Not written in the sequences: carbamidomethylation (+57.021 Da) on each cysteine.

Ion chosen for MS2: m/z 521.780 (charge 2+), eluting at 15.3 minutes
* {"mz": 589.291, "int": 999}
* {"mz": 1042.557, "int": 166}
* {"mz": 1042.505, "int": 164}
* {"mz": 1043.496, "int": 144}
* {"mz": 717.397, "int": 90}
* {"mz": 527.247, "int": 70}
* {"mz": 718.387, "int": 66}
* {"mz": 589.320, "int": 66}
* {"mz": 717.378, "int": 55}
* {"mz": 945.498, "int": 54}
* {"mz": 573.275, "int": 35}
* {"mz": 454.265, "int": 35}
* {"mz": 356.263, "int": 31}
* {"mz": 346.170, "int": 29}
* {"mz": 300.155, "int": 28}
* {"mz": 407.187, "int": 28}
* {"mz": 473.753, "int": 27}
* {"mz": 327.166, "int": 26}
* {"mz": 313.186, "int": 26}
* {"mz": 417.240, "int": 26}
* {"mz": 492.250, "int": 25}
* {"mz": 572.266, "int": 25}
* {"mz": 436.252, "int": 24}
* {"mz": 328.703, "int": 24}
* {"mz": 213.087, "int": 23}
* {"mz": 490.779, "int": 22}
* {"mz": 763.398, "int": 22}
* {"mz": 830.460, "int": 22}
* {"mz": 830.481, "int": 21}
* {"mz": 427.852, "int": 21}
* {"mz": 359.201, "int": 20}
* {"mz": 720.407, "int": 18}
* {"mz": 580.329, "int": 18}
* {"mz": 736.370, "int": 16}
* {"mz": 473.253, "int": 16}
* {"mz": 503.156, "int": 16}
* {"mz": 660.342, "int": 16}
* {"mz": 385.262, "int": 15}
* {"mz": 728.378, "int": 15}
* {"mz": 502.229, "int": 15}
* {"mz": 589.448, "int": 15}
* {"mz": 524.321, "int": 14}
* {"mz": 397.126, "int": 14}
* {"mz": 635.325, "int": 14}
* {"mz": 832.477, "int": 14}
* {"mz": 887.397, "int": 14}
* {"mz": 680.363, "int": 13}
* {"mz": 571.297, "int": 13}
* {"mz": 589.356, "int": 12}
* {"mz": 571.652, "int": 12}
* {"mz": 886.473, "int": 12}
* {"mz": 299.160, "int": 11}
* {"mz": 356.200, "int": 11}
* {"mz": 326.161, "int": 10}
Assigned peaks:
- 589.291: y5
- 1042.557: prec
- 717.397: y6
- 945.498: y8
- 454.265: b4
- 346.170: y3-NH3
- 492.250: y4
- 572.266: y5-NH3
- 436.252: b4-H2O
- 213.087: b2
- 763.398: b7-H2O
- 830.481: y7
- 359.201: y6 2+
- 473.253: y8 2+
- 680.363: b6
Rank 1: PDLKPETSR
How sure: 99%
Formula: C44H75N13O16 | Theoretical neutral mass: 1041.5455 Da | Bond coverage: 6 of 8 | Measured neutral mass: 1041.545 Da | Specificity: one end was not made by the enzyme

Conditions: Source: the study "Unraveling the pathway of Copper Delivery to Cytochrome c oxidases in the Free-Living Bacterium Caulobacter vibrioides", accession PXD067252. The sample analysed here came from Caulobacter vibrioides NA1000. Peptides were generated by digestion with trypsin. Instrument | timsTOF Pro.